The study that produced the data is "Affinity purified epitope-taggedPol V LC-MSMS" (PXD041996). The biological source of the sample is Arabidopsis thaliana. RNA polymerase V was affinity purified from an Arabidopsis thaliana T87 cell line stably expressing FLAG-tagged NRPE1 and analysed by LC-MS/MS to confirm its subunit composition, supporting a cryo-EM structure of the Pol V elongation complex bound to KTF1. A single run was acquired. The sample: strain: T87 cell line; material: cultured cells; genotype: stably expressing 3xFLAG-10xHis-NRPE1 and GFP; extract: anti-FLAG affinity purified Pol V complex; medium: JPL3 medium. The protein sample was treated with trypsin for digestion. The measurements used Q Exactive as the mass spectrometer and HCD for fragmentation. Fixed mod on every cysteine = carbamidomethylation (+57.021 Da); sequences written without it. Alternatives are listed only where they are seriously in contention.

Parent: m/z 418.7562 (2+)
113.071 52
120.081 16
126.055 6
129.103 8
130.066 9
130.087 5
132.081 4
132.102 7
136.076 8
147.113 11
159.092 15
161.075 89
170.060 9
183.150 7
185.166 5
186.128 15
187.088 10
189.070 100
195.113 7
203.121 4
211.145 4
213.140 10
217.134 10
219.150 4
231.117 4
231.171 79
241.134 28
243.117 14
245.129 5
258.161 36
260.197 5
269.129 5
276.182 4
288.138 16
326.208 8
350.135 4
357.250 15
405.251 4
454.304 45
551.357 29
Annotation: 147.113 y1 +K, 260.197 y2 +I, 357.250 y3 +P, 454.304 y4 +P, 551.357 y5 +P, 276.182 y5^2, 129.103 y1-18, 130.087 y1-17, 258.161 a2, 405.251 int(PPPI), 159.092 W immonium
ID: WVPPPIK (prob. 0.99)
PTMs: none
Elemental formula: C43H65N9O8
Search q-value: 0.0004
Precursor neutral mass: 835.498 Da